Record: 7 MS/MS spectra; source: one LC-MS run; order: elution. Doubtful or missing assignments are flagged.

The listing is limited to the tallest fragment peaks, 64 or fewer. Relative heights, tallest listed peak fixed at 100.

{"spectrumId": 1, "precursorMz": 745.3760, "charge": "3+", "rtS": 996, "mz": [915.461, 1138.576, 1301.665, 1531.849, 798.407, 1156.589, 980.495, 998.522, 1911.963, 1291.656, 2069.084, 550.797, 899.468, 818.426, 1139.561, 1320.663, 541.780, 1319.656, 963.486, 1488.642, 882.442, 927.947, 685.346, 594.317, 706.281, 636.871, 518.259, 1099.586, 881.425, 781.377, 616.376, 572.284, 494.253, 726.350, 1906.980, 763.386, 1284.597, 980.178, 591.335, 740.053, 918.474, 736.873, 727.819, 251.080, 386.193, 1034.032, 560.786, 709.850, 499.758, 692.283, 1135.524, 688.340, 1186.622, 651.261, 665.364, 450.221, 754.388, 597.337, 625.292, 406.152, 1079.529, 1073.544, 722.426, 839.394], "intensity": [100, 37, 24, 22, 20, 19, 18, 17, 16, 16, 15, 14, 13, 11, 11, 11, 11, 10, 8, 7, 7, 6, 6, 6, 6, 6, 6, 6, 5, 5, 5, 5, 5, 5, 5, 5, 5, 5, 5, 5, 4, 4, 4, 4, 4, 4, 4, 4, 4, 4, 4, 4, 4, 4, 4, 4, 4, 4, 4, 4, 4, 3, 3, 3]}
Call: TQVNQNITVTGYPGDKPVATM - probable
Formula: C96H156N26O33S
Calculated mass: 2233.1049 Da
Bond coverage: 7 of 20
Organism: Staphylococcus aureus
Precursor neutral mass: 2233.106 Da
Order not shown by the fragments: T1-I7, P13-K16, P17-M21
Assignments: 518.259 -> y5 | 709.850 -> y14-H2O^2+ | 781.377 -> b7-NH3 | 798.407 -> b7 | 882.442 -> b8-NH3 | 899.468 -> b8 | 915.461 -> y9 | 998.522 -> b9 | 1034.032 -> b20-H2O^2+ | 1099.586 -> b10 | 1135.524 -> y11 | 1138.576 -> b11-H2O | 1139.561 -> b11-NH3 | 1156.589 -> b11 | 1291.656 -> a12 | 1301.665 -> b12-H2O | 1319.656 -> b12 | 1320.663 -> b12 M+1

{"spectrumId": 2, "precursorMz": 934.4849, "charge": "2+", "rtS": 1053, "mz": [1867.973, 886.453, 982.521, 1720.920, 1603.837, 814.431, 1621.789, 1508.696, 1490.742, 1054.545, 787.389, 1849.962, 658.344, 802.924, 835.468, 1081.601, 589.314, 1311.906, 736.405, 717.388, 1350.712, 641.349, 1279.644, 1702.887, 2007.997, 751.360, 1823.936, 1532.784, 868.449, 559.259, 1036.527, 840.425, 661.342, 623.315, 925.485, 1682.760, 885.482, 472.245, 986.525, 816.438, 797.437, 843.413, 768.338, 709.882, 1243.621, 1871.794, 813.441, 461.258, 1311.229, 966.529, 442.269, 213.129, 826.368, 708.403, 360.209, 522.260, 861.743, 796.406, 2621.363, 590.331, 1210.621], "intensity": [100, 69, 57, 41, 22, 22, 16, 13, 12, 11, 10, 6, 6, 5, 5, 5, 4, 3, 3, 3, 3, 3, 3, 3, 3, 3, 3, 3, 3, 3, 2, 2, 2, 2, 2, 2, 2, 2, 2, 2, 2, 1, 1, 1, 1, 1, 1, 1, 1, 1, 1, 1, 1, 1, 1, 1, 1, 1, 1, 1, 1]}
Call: (+26)-TDKTSVEVPAPQAGTIVE - favoured
Precursor neutral mass: 1866.955 Da
Assignments: 360.209 -> y3 | 461.258 -> y4 | 472.245 -> b4 | 589.314 -> y6 | 658.344 -> b6 | 717.388 -> y7 | 787.389 -> b7 | 796.406 -> y8-H2O | 802.924 -> b16-NH3^2+ | 813.441 -> y16^2+ | 814.431 -> y8 | 868.449 -> b8-H2O | 885.482 -> y9 | 886.453 -> b8 | 925.485 -> prec-H2O^2+ | 982.521 -> y10 | 1036.527 -> b10-H2O | 1054.545 -> b10 | 1081.601 -> y11 | 1210.621 -> y12 | 1279.644 -> b12 | 1350.712 -> b13 | 1490.742 -> b15-H2O | 1603.837 -> b16-H2O | 1702.887 -> b17-H2O | 1720.920 -> b17 | 1867.973 -> prec

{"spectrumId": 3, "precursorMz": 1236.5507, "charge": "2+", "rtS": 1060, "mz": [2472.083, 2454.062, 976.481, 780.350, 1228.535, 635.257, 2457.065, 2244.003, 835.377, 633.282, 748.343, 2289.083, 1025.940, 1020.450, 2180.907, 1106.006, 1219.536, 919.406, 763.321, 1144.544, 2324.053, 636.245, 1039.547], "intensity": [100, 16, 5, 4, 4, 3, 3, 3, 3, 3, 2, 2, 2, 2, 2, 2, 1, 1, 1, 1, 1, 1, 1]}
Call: (+26)-AMQYDLSTTGGNSGSPVFNEKNE - outside chance
Precursor neutral mass: 2471.087 Da
Assignments: 633.282 -> y5 | 635.257 -> b5 | 748.343 -> b6 | 763.321 -> y6-NH3 | 780.350 -> y6 | 835.377 -> b7 | 976.481 -> y8 | 1020.450 -> b9-NH3 | 1106.006 -> b21^2+ | 2244.003 -> y21

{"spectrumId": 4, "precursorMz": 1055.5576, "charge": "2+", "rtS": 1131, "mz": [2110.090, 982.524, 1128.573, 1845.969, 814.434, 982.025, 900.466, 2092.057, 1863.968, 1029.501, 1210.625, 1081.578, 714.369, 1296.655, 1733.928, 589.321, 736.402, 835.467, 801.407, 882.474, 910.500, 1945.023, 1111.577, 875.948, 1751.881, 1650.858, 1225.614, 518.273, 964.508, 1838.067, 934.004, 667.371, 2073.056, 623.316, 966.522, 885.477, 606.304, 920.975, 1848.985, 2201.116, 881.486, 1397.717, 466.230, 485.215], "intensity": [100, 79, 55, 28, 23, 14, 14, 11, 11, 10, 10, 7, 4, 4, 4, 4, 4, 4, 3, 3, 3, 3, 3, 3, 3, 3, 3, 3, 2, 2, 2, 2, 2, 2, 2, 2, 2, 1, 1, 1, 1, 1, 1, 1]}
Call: (+26)-IETDKTSVEVPAPQAGTIVE - favoured
Precursor neutral mass: 2109.101 Da
Assignments: 485.215 -> b4 | 518.273 -> y5 | 589.321 -> y6 | 714.369 -> b6 | 801.407 -> b7 | 814.434 -> y8 | 875.948 -> b17^2+ | 882.474 -> b8-H2O | 885.477 -> y9 | 900.466 -> b8 | 964.508 -> y10-H2O | 982.025 -> b19^2+ | 982.524 -> y10 | 1029.501 -> b9 | 1081.578 -> y11 | 1128.573 -> b10 | 1210.625 -> y12 | 1225.614 -> b11 | 1296.655 -> b12 | 1845.969 -> b18-H2O | 1863.968 -> b18 | 1945.023 -> b19-H2O | 2110.090 -> prec

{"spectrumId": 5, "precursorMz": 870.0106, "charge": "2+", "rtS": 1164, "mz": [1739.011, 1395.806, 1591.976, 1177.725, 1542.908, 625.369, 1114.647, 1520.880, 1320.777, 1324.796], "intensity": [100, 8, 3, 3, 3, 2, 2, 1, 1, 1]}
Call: (+26)-VAFPIAGKSPKVVSLAE - outside chance
Precursor neutral mass: 1738.007 Da
Assignments: 625.369 -> b6 | 1114.647 -> y11 | 1395.806 -> y14 | 1542.908 -> y15 | 1591.976 -> b16 | 1739.011 -> prec

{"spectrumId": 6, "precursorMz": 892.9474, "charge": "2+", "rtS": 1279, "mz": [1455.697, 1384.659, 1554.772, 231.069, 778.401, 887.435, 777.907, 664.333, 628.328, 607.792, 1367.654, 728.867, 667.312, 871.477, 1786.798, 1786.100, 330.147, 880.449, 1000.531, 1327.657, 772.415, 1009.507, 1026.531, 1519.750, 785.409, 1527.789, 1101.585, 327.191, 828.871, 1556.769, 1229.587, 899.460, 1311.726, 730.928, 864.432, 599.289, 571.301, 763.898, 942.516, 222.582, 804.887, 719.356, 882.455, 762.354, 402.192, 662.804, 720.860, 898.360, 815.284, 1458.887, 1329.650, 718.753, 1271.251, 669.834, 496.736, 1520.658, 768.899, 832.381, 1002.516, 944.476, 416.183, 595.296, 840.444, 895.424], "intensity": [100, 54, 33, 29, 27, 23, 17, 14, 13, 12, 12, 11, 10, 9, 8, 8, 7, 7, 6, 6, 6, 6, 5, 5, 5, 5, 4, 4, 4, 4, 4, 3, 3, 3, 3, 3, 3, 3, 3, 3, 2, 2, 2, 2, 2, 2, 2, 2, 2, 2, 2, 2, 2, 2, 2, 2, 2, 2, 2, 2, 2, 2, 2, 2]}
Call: NLVDNGATLQMGIGAVPD - probable
Formula: C75H125N21O27S
Calculated mass: 1783.8774 Da
Bond coverage: 9 of 17
Organism: Caenorhabditis elegans
Precursor neutral mass: 1783.880 Da
Order not shown by the fragments: N1-T8, P17-D18
Assignments: 571.301 -> y6 | 628.328 -> y7 | 667.312 -> b7-NH3 | 880.449 -> b9-H2O | 887.435 -> y9 | 1000.531 -> y10 | 1009.507 -> b10-NH3 | 1026.531 -> b10 | 1327.657 -> b13 | 1367.654 -> b14-NH3 | 1384.659 -> b14 | 1455.697 -> b15 | 1554.772 -> b16

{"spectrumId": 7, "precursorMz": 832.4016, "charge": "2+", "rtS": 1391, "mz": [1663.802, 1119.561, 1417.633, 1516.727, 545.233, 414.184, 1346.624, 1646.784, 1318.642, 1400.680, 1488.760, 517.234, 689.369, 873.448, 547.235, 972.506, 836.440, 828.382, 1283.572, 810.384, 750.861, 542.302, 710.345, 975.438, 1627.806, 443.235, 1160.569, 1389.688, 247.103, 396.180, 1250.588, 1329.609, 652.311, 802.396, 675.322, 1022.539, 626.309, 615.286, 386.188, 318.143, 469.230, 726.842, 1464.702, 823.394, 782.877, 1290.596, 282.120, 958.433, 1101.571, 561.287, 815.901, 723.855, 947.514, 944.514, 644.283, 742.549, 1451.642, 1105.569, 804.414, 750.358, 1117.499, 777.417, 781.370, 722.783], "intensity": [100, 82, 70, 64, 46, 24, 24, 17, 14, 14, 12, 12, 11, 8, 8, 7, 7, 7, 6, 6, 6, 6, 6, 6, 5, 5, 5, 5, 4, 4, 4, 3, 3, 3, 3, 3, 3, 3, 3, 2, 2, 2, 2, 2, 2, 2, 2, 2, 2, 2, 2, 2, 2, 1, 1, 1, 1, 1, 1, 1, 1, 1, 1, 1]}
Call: (+26)-VSSNMPWFKGWAVE - probable
Calculated mass: 1662.7864 Da
Bond coverage: 7 of 13
Organism: Caenorhabditis elegans
Precursor neutral mass: 1662.789 Da
Order not shown by the fragments: V1-N4, P6-W7, K9-G10, A12-V13
Assignments: 396.180 -> b4-H2O | 545.233 -> b5 | 689.369 -> y6 | 750.358 -> b13-NH3^2+ | 823.394 -> prec-H2O^2+ | 828.382 -> b7 | 836.440 -> y7 | 975.438 -> b8 | 1101.571 -> y9-H2O | 1119.561 -> y9 | 1160.569 -> b10 | 1250.588 -> y10 | 1318.642 -> a11 | 1329.609 -> b11-NH3 | 1346.624 -> b11 | 1516.727 -> b13 | 1663.802 -> prec

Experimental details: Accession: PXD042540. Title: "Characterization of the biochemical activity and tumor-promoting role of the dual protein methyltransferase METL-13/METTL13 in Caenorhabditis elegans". Source species: Caenorhabditis elegans. Mixed-stage worm extracts; EEF-1A enriched on strong cation exchange spin columns, gel band (~50 kDa) excised, in-gel chymotrypsin or Glu-C digestion, C18 desalting; nanoLC-MS/MS on Q Exactive or timsTOF Pro. enzyme=Glu-C.